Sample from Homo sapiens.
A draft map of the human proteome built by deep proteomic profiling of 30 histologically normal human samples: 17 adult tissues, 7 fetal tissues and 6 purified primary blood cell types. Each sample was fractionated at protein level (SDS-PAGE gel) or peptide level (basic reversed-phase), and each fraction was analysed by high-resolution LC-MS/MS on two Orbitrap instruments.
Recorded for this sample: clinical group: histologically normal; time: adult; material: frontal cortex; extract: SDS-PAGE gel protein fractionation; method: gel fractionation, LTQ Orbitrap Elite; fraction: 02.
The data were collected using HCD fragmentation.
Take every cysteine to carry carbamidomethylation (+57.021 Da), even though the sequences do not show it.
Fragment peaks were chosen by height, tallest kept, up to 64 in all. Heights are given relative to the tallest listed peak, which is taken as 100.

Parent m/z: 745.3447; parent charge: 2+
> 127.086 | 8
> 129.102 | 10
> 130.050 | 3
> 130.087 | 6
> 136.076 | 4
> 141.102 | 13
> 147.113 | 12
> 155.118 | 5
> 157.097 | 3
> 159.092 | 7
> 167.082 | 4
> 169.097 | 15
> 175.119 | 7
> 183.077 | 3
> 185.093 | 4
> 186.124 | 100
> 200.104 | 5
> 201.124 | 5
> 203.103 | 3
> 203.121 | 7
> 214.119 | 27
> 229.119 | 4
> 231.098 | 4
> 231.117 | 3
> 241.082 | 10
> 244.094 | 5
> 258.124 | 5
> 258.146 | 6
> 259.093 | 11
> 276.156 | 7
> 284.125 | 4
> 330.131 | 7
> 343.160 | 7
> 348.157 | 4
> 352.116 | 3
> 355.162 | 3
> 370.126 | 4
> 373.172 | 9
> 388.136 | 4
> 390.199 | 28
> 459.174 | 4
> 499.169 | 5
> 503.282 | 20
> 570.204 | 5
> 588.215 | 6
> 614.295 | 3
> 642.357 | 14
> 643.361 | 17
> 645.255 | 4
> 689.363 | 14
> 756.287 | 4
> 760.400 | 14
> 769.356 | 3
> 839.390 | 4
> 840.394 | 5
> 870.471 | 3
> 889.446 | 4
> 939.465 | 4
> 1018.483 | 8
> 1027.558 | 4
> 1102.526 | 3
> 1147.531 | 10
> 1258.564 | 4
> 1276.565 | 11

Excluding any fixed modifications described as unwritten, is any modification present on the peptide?
Nope.

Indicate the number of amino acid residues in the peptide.
12 residues.

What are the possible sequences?
NVEEEEAWINEK
Estimated probability: 0.99

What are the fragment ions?
147.11	y1
276.16	y2
390.20	y3
503.28	y4
689.36	y5
760.40	y6
889.45	y7
1018.48	y8
1147.53	y9
1276.57	y10
214.12	b2
343.16	b3
129.10	y1-H2O
130.09	y1-NH3
258.15	y2-H2O
373.17	y3-NH3
1258.56	y10-H2O
186.12	a2
201.12	internal-VE-CO
229.12	internal-VE
231.10	internal-EE-CO
241.08	internal-EE-H2O
244.09	internal-NE
258.12	internal-AW
259.09	internal-EE
330.13	internal-EEA
370.13	internal-EEE-H2O
388.14	internal-EEE
459.17	internal-EEEA
159.09	Imm-W

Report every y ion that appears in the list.
y1, y2, y3, y4, y5, y6, y7, y8, y9 and y10.

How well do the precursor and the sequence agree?
The mass error is +1.1 ppm, as the calculated m/z is 745.3439.

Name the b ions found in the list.
b2 and b3.